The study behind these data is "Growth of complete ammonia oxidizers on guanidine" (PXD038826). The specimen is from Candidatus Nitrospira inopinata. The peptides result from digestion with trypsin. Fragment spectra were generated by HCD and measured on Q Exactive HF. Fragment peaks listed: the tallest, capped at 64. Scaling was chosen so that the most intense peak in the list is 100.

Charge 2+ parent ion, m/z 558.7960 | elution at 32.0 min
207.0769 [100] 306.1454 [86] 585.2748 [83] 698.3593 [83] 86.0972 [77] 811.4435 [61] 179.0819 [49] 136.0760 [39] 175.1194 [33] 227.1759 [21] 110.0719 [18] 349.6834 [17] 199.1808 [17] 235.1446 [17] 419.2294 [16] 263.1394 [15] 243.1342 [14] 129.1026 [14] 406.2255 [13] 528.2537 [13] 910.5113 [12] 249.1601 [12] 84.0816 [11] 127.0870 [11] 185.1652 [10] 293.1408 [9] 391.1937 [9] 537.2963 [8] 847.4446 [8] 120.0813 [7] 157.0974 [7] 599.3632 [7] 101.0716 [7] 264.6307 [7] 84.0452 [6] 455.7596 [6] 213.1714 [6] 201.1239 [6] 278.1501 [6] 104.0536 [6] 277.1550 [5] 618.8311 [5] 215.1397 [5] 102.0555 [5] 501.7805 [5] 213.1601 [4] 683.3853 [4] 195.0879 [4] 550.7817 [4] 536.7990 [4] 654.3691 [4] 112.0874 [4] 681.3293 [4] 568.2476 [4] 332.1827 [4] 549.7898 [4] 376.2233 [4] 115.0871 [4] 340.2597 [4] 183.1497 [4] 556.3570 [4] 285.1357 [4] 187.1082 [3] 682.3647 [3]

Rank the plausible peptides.
[Carbamyl]-YVILGHSER
Certainty: 0.90

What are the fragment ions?
b(1): 207.0769
b(2): 306.1454
y(5): 585.2748
y(6): 698.3593
Imm-L/I: 86.0972
y(7): 811.4435
a(1): 179.0819
Imm-Y: 136.0760
y(1): 175.1194
internal IL: 227.1759
Imm-H: 110.0719
y(6)++: 349.6834
internal IL-CO: 199.1808
b(3): 419.2294
y(7)++: 406.2255
y(4): 528.2537
y(8): 910.5113
internal VI-CO: 185.1652
y(5)++: 293.1408
y(3): 391.1937
y(4)++: 264.6307
Imm-E-H2O: 84.0452
y(8)++: 455.7596
a(2): 278.1501
Imm-E: 102.0555
internal VI: 213.1601
internal GH: 195.0879
Imm-R-NH3: 112.0874
y(6)-NH3: 681.3293
y(5)-NH3: 568.2476
precursor-H2O++: 549.7898

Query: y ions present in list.
y1, y3, y4, y5, y6, y7 and y8.

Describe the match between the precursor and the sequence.
The error is +4.6 ppm, given a calculated m/z of 558.7935.

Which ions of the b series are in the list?
b1, b2 and b3.